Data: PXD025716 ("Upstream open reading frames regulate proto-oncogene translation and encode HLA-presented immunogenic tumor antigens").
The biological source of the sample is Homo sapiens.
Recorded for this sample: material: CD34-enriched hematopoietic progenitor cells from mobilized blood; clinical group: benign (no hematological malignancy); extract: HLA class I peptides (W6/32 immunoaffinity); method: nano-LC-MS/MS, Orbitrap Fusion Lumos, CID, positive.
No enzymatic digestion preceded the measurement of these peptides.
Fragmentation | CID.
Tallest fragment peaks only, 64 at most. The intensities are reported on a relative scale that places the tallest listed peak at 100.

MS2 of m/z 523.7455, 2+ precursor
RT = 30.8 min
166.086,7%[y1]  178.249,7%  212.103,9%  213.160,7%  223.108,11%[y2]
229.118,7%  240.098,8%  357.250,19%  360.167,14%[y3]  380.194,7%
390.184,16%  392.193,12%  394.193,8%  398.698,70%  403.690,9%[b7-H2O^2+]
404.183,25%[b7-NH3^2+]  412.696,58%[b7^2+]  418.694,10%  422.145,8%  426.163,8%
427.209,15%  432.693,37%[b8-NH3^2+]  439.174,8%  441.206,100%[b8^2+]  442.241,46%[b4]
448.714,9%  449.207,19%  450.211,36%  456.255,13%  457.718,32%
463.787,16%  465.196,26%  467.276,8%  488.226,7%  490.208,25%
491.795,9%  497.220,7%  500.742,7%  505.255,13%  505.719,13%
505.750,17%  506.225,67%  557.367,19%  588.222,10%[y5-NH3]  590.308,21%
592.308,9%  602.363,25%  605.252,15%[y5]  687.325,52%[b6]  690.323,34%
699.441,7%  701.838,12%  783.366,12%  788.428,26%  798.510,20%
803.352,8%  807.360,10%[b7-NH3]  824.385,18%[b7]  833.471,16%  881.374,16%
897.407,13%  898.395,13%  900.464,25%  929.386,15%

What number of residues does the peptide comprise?
9 amino acid residues.

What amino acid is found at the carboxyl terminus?
Phenylalanine (F).

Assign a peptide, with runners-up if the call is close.
GRLDMNHGF (high, 99%)

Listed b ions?
b4, b6, b7 and b8.

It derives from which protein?
UPF0561 protein C2orf68 (C2orf68, Q2NKX9), residues 17 to 25.

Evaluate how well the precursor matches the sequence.
The mass error is +0.1 ppm, as the calculated m/z is 523.7455.

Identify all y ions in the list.
y1, y2, y3 and y5.